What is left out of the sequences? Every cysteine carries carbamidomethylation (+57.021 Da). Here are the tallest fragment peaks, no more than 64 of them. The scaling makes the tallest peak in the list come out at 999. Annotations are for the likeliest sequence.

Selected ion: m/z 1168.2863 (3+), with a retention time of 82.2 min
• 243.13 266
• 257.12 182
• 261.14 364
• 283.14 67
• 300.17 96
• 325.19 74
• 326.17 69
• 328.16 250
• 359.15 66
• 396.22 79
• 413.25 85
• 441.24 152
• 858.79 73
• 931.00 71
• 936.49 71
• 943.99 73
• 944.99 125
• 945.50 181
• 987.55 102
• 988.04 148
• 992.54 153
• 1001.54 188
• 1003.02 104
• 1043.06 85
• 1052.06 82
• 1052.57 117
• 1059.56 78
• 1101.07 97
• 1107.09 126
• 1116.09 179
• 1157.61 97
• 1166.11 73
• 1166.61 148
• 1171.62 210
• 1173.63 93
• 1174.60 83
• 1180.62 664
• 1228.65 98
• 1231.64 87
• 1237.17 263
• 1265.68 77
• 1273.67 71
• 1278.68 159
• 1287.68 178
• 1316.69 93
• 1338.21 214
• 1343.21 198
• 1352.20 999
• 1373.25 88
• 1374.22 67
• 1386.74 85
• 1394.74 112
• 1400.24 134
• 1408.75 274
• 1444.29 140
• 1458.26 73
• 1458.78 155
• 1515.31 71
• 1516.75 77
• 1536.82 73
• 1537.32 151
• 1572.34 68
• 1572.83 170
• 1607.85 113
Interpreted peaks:
- 243.13: b2+
- 257.12: internal GGAA
- 261.14: y2+
- 359.15: internal TQE
- 936.49: b17-NH3++
- 944.99: b17++
- 945.50: b17++ 13C
- 992.54: b18-H2O++
- 1001.54: b18++
- 1043.06: b19-H2O++
- 1052.06: b19++
- 1052.57: b19++ 13C
- 1107.09: b20-H2O++
- 1116.09: b20++
- 1171.62: b21-H2O++
- 1180.62: b21++
- 1228.65: b22-NH3++
- 1237.17: b22++
- 1278.68: b23-H2O++
- 1287.68: b23++
- 1316.69: y25++
- 1343.21: b24-H2O++
- 1352.20: b24++
- 1373.25: y26++
- 1400.24: b25-NH3++
- 1408.75: b25++
- 1458.26: b26++
- 1515.31: b28++
Likeliest peptide: ELIDSLSLSYNRARQAAITQEITEIVGGAAALE
Assignment confidence: high
Modifications: none
Formula: C151H252N42O53
Theoretical neutral mass: 3501.8315 Da
Precursor mass error: +1.6 ppm
Matched intensity: 60%
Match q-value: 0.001
Protein's organism: Bacillus subtilis
Stretches of unproven order: E1-L2, I3-S7, S9-A17, L32-E33

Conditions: Taxon: Bacillus subtilis. The sample: extract: phosphopeptide enrichment. Proteolytic enzyme: trypsin. Tandem mass spectra were obtained on TripleTOF 5600.